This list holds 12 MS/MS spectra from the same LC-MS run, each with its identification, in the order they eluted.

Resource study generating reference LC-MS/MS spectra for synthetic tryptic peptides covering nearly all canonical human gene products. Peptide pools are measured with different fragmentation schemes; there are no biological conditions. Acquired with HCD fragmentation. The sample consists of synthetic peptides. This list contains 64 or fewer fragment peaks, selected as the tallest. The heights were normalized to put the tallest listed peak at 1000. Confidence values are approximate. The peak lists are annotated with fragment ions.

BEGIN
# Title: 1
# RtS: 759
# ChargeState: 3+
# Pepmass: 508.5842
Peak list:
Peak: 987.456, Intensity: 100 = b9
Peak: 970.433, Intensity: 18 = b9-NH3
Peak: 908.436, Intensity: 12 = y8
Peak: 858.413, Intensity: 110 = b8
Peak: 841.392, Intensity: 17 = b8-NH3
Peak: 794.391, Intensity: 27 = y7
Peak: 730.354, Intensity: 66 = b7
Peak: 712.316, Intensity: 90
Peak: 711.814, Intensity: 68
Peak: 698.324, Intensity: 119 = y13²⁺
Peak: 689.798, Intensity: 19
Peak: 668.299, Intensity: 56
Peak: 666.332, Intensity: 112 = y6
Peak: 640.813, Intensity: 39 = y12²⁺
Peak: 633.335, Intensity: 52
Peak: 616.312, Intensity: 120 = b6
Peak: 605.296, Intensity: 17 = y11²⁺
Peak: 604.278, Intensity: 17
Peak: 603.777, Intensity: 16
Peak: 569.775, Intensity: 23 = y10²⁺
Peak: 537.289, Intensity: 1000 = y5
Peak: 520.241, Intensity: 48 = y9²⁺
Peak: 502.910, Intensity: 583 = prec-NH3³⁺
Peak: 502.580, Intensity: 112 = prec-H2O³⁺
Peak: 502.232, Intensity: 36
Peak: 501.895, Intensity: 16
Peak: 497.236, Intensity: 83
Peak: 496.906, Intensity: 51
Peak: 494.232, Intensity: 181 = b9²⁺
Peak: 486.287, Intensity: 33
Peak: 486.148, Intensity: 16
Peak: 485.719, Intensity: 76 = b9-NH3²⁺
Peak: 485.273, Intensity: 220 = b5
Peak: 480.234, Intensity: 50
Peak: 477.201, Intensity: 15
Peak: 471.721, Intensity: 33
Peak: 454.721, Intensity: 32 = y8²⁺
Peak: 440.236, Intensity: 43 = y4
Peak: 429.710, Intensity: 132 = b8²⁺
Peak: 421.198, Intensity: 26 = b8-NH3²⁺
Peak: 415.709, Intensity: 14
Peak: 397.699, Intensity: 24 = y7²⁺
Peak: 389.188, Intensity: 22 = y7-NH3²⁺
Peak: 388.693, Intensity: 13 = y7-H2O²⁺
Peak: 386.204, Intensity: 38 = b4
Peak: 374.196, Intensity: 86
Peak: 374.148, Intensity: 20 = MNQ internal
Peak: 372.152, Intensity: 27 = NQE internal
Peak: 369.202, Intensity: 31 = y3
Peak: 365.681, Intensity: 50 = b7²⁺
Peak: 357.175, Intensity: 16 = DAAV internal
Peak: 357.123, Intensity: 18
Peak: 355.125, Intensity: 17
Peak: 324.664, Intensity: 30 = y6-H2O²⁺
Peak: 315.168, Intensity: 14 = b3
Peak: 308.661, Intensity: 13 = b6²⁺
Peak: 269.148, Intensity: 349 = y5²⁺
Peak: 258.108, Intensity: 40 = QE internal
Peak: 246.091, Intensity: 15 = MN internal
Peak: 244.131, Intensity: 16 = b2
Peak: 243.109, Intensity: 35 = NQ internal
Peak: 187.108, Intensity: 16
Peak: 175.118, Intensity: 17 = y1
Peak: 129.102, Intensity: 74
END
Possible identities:
- KDAAVMNQEPAGHR [high, 99%]
Cleavages seen: 12 of 13

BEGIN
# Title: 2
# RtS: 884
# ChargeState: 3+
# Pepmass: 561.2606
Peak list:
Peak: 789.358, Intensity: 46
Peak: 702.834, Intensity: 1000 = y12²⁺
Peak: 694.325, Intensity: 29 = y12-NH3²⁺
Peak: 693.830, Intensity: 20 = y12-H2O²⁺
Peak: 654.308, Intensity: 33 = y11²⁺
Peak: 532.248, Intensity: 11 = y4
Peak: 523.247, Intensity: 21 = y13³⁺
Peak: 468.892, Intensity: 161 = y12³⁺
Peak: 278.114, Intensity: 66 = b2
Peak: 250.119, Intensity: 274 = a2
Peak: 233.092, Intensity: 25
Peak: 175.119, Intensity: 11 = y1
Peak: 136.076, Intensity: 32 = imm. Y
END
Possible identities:
- NYPSRQGPSYQNDR [fairly high, 90%]
Cleavages seen: 5 of 13

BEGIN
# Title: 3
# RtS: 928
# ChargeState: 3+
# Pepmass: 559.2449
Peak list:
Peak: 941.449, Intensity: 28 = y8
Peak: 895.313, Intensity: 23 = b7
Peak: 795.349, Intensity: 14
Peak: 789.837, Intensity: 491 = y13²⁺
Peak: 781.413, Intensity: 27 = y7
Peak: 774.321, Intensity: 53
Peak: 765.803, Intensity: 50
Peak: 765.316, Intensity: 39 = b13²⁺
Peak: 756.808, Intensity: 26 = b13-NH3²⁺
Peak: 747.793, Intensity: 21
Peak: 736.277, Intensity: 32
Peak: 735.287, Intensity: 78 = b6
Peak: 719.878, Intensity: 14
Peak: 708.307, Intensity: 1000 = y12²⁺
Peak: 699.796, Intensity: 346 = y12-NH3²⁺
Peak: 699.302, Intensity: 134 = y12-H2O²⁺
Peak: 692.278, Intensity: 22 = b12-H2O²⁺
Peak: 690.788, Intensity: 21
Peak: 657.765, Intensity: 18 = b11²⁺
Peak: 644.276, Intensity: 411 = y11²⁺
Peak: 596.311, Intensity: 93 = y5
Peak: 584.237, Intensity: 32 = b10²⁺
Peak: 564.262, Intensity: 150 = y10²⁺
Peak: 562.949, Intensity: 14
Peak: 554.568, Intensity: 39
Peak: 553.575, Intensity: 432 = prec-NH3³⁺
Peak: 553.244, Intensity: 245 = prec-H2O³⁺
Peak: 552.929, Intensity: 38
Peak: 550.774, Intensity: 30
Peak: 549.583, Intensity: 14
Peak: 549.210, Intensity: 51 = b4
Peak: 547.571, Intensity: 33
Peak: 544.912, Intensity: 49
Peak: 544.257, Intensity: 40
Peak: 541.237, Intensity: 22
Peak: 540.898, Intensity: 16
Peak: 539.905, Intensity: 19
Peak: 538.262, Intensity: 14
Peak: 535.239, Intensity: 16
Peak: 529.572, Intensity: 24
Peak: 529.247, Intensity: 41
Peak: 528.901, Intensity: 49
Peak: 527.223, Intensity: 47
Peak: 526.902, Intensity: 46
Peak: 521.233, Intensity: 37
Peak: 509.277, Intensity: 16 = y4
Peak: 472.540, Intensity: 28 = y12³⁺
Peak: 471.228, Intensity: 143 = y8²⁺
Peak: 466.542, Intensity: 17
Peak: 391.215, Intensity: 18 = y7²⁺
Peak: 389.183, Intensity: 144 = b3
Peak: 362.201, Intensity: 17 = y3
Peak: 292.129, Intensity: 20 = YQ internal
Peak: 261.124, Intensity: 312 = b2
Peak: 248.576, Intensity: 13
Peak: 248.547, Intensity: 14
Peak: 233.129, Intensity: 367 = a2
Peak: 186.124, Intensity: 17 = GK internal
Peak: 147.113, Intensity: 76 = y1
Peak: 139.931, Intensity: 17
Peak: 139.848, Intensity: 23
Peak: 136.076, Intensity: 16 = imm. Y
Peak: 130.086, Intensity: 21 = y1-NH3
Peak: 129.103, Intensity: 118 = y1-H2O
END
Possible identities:
- PYQC[Carbamidomethyl]GEC[Carbamidomethyl]GKSFSQK [high, 99%]
Cleavages seen: 10 of 13

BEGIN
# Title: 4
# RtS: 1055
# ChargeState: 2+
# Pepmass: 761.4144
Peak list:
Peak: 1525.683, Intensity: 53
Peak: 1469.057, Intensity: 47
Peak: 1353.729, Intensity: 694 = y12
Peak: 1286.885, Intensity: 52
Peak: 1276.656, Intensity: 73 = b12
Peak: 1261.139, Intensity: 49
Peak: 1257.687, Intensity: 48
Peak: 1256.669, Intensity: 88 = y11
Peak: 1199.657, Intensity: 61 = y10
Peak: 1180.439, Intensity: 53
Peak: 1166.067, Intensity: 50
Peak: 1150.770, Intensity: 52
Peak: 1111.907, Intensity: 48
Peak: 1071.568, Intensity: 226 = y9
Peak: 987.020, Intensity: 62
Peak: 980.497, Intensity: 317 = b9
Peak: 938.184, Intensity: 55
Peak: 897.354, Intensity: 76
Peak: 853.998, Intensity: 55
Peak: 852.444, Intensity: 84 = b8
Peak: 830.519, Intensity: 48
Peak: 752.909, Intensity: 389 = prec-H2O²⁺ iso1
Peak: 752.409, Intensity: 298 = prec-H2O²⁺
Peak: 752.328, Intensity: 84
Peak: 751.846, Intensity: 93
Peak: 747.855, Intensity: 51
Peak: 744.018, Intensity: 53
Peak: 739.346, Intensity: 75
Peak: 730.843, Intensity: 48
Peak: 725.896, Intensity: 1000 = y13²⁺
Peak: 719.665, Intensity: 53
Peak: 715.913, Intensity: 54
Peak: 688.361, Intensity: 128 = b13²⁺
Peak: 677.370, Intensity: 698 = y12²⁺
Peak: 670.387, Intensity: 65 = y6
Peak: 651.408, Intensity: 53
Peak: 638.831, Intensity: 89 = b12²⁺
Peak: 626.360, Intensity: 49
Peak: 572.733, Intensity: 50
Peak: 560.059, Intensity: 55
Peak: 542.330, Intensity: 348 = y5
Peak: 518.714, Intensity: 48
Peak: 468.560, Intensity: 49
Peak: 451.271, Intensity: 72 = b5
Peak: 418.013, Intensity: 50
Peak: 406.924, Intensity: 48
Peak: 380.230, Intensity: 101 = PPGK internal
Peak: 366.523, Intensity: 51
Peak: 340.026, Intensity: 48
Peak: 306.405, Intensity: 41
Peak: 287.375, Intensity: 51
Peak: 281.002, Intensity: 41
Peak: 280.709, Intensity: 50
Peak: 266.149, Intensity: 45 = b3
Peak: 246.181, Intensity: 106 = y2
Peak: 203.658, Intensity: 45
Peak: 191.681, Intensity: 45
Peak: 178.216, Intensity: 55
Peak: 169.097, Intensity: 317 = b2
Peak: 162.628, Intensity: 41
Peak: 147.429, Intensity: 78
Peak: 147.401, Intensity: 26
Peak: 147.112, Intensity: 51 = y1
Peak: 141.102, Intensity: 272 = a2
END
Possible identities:
- APPGKC[Carbamidomethyl]QIQPAQVK [high, 99%]
Cleavages seen: 9 of 13

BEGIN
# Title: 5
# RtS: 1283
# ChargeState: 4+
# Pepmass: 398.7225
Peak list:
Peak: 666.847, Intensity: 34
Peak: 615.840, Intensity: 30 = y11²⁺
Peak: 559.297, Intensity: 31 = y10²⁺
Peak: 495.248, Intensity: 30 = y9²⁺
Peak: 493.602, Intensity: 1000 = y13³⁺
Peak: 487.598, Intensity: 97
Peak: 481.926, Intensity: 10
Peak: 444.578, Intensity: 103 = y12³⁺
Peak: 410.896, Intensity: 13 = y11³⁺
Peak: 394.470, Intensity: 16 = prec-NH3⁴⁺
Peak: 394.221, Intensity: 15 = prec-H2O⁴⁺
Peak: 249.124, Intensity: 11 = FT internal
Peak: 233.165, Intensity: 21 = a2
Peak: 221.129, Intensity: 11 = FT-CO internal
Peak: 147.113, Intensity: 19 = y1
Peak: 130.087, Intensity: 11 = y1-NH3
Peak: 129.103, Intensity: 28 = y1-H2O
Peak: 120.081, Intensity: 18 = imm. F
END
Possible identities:
- IFTLKSKPQDTADK [fairly high, 90%]
Cleavages seen: 6 of 13

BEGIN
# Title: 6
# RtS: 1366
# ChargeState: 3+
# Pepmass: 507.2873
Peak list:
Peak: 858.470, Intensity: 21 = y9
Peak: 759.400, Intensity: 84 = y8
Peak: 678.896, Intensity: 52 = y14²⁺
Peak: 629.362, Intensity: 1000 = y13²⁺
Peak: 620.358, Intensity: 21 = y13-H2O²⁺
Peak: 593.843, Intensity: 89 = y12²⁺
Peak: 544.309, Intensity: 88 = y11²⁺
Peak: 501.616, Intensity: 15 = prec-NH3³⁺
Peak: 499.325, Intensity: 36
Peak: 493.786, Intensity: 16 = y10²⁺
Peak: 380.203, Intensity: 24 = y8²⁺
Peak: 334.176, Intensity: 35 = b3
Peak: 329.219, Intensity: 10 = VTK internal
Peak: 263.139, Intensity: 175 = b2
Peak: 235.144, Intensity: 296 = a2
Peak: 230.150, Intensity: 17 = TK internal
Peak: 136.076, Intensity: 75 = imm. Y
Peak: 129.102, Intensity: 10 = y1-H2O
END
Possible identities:
- YVAVTKVPSQSGVGK [high, 99%]
Cleavages seen: 7 of 14

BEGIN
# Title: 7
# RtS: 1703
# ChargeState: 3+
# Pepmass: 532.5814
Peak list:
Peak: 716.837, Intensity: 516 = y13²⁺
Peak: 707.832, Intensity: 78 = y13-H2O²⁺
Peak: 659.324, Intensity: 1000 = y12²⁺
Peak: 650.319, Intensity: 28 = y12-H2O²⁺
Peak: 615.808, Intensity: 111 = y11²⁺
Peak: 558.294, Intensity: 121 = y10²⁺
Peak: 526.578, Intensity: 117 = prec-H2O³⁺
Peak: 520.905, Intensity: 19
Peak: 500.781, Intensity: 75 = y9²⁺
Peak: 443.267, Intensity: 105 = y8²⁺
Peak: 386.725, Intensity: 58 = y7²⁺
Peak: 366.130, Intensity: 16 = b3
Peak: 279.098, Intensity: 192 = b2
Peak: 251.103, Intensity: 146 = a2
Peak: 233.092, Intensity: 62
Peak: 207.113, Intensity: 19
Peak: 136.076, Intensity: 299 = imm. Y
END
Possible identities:
- YDSDDDLPRLGSSR [high, 99%]
Cleavages seen: 7 of 13

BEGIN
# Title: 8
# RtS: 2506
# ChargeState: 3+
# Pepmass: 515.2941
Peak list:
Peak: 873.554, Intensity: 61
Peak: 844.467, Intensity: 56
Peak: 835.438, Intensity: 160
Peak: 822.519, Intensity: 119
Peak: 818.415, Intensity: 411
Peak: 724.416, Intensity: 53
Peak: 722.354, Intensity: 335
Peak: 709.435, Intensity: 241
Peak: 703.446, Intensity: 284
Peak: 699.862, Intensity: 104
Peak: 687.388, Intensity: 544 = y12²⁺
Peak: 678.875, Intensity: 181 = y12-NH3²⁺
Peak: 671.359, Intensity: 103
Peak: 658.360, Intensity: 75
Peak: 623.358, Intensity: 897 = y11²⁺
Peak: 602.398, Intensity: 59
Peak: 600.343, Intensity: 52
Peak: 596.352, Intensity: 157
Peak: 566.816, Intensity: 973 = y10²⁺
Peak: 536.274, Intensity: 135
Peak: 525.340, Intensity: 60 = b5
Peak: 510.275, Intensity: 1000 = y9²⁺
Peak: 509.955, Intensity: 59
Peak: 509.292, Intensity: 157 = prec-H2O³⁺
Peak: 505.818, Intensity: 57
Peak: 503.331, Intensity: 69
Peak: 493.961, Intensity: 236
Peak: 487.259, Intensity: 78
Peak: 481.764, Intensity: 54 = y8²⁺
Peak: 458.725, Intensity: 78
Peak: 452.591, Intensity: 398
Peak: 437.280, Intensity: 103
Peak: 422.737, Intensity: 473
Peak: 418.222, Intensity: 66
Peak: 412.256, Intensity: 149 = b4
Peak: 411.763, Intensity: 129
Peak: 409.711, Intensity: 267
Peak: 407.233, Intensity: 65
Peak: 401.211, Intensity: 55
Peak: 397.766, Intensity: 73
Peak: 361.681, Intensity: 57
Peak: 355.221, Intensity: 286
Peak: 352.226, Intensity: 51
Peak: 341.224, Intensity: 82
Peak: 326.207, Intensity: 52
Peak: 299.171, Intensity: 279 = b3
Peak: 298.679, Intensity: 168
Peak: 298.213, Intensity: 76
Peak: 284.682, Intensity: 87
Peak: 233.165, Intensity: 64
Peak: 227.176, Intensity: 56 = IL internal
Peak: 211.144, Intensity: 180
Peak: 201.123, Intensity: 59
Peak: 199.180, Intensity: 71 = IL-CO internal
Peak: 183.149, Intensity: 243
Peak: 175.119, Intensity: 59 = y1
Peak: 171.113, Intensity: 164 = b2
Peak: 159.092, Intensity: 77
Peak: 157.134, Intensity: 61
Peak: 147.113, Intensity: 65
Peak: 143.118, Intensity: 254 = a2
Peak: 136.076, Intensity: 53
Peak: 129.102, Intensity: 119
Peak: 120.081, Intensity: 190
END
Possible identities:
- GLQILGQTLRASMR [fairly high, 90%]
Cleavages seen: 6 of 13

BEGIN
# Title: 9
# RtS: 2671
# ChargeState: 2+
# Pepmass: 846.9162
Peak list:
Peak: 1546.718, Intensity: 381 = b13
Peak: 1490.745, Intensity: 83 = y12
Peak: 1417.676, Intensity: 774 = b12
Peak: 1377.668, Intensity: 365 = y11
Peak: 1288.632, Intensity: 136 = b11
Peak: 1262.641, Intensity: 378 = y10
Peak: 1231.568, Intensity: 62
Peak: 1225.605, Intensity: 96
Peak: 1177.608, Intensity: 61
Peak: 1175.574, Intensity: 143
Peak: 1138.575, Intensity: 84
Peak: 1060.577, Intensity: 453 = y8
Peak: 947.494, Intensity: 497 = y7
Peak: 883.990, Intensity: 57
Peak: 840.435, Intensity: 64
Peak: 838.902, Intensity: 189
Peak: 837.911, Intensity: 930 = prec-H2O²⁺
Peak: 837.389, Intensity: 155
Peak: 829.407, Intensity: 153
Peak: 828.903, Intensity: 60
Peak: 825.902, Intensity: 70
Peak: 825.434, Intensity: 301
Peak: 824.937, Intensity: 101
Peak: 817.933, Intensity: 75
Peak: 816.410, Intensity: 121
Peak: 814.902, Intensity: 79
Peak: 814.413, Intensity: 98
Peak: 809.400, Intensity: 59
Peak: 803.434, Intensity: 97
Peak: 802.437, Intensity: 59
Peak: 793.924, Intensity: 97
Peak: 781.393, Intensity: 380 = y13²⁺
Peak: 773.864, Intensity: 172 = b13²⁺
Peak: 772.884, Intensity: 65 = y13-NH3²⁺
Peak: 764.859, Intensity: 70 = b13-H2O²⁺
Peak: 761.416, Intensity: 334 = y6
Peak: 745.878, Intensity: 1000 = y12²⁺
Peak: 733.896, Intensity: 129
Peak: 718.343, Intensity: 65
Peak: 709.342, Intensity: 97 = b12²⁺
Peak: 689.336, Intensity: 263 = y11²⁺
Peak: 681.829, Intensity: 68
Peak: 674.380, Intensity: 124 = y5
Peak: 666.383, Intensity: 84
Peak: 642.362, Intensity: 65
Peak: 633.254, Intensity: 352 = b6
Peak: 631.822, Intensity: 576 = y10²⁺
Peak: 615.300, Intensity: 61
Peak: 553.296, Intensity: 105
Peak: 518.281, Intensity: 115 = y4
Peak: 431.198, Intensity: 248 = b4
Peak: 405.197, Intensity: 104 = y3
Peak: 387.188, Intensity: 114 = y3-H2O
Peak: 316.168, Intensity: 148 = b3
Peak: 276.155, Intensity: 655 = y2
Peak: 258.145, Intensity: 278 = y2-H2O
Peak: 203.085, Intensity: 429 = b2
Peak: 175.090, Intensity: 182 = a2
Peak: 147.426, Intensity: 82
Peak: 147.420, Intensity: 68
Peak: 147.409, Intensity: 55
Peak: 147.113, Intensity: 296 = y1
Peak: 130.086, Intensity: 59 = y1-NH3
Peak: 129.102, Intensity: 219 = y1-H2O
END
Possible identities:
- MALDSDLWSRLEEK [high, 99%]
Cleavages seen: 12 of 13

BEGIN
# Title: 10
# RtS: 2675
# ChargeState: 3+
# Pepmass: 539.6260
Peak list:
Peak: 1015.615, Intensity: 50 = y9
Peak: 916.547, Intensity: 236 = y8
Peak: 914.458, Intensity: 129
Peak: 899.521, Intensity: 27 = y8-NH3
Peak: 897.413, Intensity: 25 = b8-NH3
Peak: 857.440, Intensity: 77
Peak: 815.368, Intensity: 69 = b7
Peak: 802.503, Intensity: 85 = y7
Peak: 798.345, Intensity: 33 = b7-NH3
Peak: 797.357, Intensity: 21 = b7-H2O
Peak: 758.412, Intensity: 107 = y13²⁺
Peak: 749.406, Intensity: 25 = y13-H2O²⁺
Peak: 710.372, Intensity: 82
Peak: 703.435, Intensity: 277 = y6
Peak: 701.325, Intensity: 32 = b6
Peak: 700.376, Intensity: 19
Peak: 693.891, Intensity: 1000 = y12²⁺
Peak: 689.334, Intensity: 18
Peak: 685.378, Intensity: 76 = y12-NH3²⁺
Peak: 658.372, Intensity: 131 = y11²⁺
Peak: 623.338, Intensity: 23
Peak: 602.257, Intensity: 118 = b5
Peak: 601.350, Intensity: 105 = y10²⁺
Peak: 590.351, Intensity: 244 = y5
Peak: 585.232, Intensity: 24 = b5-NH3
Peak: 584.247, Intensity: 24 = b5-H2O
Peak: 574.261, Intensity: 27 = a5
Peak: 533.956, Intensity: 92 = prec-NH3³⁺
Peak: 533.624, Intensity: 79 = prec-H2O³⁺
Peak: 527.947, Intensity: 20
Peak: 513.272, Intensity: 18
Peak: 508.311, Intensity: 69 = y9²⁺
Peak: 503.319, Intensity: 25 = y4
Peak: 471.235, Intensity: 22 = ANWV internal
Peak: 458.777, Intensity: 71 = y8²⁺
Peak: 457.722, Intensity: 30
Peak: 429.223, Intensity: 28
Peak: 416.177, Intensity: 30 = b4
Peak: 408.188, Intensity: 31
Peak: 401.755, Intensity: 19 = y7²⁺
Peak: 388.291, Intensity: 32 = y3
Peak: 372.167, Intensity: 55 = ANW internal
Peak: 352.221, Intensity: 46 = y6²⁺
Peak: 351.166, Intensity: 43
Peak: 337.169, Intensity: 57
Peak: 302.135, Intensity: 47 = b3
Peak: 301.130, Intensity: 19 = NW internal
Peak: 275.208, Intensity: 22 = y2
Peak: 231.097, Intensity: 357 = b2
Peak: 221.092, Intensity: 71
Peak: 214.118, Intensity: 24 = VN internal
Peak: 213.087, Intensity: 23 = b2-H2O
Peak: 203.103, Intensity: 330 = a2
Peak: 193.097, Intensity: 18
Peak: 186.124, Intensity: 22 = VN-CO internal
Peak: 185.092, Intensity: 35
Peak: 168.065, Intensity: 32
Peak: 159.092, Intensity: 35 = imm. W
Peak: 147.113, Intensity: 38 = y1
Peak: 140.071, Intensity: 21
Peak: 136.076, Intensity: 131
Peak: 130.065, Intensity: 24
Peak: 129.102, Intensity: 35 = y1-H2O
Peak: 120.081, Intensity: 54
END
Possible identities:
- TEANWVNVISDLKK [high, 99%]
Cleavages seen: 13 of 13

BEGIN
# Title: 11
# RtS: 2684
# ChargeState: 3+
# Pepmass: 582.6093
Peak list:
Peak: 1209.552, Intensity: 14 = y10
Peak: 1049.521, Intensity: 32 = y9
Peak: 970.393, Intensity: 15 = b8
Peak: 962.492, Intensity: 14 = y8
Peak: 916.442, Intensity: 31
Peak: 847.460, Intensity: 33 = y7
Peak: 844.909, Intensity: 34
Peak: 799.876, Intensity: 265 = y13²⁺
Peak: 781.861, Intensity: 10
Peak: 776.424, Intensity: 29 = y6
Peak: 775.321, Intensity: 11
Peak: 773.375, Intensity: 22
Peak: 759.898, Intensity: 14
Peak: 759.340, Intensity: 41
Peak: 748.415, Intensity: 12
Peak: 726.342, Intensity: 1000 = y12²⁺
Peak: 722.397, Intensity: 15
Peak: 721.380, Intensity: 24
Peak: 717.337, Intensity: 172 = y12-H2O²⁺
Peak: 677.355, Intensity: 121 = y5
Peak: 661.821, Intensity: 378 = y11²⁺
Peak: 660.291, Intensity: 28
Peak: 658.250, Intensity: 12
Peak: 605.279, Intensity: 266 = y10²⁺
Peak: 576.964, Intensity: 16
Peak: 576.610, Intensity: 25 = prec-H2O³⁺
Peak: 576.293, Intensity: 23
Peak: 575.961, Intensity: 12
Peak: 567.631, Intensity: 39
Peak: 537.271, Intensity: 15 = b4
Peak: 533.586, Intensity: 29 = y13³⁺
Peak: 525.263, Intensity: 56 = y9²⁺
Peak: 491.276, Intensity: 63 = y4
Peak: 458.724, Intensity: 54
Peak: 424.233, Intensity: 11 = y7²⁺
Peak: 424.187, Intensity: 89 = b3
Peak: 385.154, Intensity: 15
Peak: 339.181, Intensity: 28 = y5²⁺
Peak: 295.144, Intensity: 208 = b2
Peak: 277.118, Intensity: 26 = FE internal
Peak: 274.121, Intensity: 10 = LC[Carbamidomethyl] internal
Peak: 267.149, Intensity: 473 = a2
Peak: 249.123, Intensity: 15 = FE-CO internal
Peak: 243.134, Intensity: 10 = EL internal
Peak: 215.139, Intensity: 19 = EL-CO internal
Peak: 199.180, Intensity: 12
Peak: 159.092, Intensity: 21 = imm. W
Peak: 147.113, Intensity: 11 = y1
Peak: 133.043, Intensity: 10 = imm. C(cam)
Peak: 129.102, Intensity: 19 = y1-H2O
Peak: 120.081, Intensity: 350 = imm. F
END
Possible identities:
- FFELC[Carbamidomethyl]SDAVWGMRK [high, 99%]
Cleavages seen: 11 of 13

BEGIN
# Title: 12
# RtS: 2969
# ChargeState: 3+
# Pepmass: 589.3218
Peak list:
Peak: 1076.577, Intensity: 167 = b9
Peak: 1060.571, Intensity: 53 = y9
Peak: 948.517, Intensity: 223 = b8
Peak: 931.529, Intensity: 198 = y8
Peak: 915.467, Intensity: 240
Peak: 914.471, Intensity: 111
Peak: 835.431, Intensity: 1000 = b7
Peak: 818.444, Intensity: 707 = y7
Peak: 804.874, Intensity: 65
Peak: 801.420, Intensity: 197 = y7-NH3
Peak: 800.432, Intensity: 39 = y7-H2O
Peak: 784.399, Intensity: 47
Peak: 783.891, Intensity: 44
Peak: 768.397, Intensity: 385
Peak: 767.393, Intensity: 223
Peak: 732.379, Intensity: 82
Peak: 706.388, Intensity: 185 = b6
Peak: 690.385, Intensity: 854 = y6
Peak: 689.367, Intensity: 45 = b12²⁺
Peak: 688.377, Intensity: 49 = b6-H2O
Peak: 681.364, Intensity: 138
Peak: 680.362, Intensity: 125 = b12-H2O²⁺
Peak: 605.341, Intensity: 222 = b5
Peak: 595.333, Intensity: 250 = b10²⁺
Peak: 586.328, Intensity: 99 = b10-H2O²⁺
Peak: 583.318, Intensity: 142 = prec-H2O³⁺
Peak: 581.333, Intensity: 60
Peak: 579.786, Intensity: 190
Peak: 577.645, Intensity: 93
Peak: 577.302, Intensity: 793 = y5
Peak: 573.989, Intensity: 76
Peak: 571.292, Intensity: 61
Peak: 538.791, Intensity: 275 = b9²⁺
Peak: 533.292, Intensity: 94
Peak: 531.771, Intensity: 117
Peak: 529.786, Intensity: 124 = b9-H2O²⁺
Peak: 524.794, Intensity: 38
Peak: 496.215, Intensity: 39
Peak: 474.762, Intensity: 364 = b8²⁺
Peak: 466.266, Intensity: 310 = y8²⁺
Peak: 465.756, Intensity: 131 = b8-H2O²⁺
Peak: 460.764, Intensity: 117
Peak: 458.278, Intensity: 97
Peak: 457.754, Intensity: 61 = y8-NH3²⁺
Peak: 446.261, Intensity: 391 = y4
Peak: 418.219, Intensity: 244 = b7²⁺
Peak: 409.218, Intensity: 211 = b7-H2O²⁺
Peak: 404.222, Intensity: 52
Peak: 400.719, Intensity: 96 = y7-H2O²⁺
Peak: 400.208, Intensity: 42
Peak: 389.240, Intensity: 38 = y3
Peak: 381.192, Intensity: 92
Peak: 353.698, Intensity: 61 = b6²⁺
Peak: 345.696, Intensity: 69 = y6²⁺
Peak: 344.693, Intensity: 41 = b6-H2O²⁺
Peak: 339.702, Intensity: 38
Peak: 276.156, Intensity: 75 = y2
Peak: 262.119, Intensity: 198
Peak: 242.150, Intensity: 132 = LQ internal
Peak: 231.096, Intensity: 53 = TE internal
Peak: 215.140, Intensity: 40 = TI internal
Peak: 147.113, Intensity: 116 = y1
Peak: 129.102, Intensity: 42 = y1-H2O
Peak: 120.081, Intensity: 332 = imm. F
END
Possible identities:
- SRTIFTELQLMGLEK [high, 99%]
Cleavages seen: 10 of 14